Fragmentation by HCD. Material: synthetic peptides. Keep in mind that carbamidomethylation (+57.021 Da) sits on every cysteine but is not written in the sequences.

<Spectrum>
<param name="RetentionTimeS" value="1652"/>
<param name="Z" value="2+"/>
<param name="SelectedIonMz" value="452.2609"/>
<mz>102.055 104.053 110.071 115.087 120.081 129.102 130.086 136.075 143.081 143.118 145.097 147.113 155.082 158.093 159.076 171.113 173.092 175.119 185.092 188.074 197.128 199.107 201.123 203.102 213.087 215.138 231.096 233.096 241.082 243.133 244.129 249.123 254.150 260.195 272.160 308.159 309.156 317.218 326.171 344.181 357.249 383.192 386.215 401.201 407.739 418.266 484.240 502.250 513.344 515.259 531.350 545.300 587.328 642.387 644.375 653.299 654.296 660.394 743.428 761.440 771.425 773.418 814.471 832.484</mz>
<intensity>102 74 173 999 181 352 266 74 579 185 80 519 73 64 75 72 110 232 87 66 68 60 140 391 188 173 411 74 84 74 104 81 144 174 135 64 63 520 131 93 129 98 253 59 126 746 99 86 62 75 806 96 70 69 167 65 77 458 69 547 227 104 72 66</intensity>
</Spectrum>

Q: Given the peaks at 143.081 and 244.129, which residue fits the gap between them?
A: The two peaks differ by 101.048; this matches threonine (T), residue mass 101.048.

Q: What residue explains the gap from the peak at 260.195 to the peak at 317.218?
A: That is a gap of 57.023, so it matches glycine (G) (residue mass 57.021).

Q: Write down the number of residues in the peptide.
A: Residue count: 9.

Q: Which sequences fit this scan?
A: {"AATELTGLK": "very strong"}

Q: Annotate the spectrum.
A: 147.113 -> y1; 260.195 -> y2; 317.218 -> y3; 418.266 -> y4; 531.350 -> y5; 660.394 -> y6; 761.440 -> y7; 832.484 -> y8; 143.081 -> b2; 244.129 -> b3; 129.102 -> y1-H2O; 130.086 -> y1-NH3; 201.123 -> y4-NH3++; 513.344 -> y5-H2O; 642.387 -> y6-H2O; 743.428 -> y7-H2O; 814.471 -> y8-H2O; 407.739 -> y8-H2O++; 115.087 -> a2; 143.118 -> int GL-CO; 145.097 -> int AT-CO; 155.082 -> int AT-H2O; 159.076 -> int TG; 171.113 -> int GL; 173.092 -> int AT; 197.128 -> int LT-H2O; 203.102 -> int TE-CO; 213.087 -> int TE-H2O; 215.138 -> int LT; 231.096 -> int TE; 243.133 -> int EL; 254.150 -> int LTG-H2O; 272.160 -> int LTG; 326.171 -> int TEL-H2O; 344.181 -> int TEL; 401.201 -> int ELTG; 102.055 -> imm E

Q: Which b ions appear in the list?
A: b2 and b3.

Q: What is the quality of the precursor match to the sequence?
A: -0.1 ppm, based on a calculated m/z of 452.2609.

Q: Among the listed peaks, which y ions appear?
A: y1, y2, y3, y4, y5, y6, y7 and y8.